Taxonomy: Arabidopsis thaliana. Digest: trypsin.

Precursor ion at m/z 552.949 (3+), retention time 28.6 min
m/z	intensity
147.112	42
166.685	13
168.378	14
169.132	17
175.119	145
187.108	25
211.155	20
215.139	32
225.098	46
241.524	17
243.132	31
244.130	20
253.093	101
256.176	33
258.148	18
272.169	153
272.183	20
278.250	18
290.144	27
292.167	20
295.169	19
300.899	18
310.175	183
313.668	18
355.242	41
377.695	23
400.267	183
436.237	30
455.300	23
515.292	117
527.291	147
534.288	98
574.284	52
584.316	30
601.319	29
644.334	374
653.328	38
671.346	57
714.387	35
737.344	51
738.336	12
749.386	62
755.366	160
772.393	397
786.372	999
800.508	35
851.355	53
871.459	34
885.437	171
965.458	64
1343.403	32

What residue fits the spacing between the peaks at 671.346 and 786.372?
The residue matching the gap of 115.026 is aspartate (D), residue mass 115.027.

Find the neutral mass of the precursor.
Multiplying (m/z − 1.00728) by 3 gives a neutral mass of 1655.825 Da.

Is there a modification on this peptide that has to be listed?
No, none.

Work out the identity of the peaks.
y(1) +R 175.119, y(2) +P 272.169, y(3) +K 400.267, y(4) +D 515.292, y(4)²⁺ 258.148, y(5) +E 644.334, y(6) +Q 772.393, y(7) +V 871.459, y(7)²⁺ 436.237, b(2) +RV 256.176, b(3) +V 355.242, b(5) +GD 527.291, b(6) +G 584.316, b(7) +S 671.346, b(8) +D 786.372, b(9) +V 885.437, y(5)-H2O²⁺ 313.668, y(6)-NH3 755.366, y(6)-H2O²⁺ 377.695, b(7)-H2O 653.328, int. DK 244.130

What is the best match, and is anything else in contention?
{"RVVGDGSDVQEDKPR": "confident"}

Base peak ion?
The peak at m/z 786.372 belongs to b(8), i.e. the first 8 residues (RVVGDGSD), charge 1+.

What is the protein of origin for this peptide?
(thale cress) hypothetical protein (AT9943_LOCUS22506, A0A7G2FNG5), residues 148 to 162 (other genes whose proteins hold it: 3).

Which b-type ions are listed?
b2, b3, b5, b6, b7, b8 and b9.

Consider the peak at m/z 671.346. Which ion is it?
The peak at m/z 671.346 is b(7): the first 7 residues (RVVGDGS), charge 1+.